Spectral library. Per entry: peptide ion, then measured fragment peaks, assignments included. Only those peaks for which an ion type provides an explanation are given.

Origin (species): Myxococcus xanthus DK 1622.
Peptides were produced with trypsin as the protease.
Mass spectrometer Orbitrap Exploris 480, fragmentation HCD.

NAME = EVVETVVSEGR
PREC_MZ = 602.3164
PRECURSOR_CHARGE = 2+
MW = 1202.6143
(310.1763 18) <b3-H2O>
(328.1887 18) <b3>
(479.2541 13) <y9-H2O++>
(540.2629 20) <b5-H2O>
(547.2877 80) <y5>
(646.3513 45) <y6>
(747.4008 100) <y7>
(858.4324 14) <y8-H2O>
(876.4434 94) <y8>
(975.5132 73) <y9>
Estimated confidence: 99%

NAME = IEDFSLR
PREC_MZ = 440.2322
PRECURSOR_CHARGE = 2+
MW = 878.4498
(263.1016 1) <internal-DF>
(271.1765 2) <y2-NH3>
(288.2044 4) <y2>
(332.1260 1) <internal-DFS-H2O>
(350.1355 1) <internal-DFS>
(358.1610 5) <b3>
(358.2103 3) <y3-NH3>
(375.2353 10) <y3>
(505.2798 1) <y4-NH3>
(522.3043 35) <y4>
(619.3158 3) <y5-H2O>
(620.3092 2) <y5-NH3>
(637.3314 100) <y5>
(748.3632 10) <y6-H2O>
(766.3738 81) <y6>
Estimated confidence: 99%

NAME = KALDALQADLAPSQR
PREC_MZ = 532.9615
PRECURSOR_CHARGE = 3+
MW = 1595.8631
(279.6532 5) <y5++>
(300.1566 5) <internal-ALD>
(306.6898 4) <b6++>
(313.2244 2) <b3>
(315.1298 4) <internal-QAD>
(370.7193 9) <b7++>
(390.2116 9) <y3>
(406.2368 5) <b8++>
(463.7516 7) <b9++>
(469.2527 2) <y4-H2O>
(470.2369 6) <y4-NH3>
(487.2632 100) <y4>
(499.2894 17) <b5>
(558.3001 32) <y5>
(584.3769 2) <a6>
(612.3729 25) <b6>
(671.3831 20) <y6>
(723.4017 2) <b7-NH3>
(740.4352 11) <b7>
(786.4108 12) <y7>
(811.4718 4) <b8>
(857.4485 14) <y8>
(909.4724 4) <b9-NH3>
(926.4959 43) <b9>
(985.5056 2) <y9>
(1039.5801 8) <b10>
(1110.6245 2) <b11>
Estimated confidence: 99%